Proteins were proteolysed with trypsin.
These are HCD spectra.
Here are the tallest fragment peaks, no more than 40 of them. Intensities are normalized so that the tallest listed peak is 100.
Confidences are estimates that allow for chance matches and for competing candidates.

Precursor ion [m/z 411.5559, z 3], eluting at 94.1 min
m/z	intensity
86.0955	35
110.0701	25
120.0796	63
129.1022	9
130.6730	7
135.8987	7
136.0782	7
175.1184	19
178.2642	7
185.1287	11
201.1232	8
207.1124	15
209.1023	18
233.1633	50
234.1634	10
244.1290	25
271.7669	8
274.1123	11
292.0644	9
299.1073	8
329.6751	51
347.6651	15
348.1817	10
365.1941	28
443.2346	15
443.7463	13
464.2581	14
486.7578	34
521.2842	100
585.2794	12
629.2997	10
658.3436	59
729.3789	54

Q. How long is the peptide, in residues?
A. The peptide has 12 residues.

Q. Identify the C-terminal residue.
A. Arginine [R].

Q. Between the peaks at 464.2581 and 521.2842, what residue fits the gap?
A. The spacing of 57.0261 matches glycine (G), whose residue mass is 57.0215.

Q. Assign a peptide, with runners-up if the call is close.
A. LFSGVAHGFAAR
ID confidence: 99%

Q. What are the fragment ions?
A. Imm-L/I at 86.0955 | Imm-H at 110.0701 | Imm-F at 120.0796 | y1 at 175.1184 | internal-AH at 209.1023 | a2 at 233.1633 | internal-SGV at 244.1290 | y6++ at 329.6751 | y7++ at 365.1941 | y9++ at 443.2346 | y4 at 464.2581 | y10++ at 486.7578 | y5 at 521.2842 | y6 at 658.3436 | y7 at 729.3789

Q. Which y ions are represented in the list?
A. y1, y4, y5, y6, y7, y9 and y10.

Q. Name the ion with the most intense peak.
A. m/z 521.2842 = y5; the last 5 residues (GFAAR), charge 1+.

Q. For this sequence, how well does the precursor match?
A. The expected m/z is 411.5560, making the error -0.3 ppm.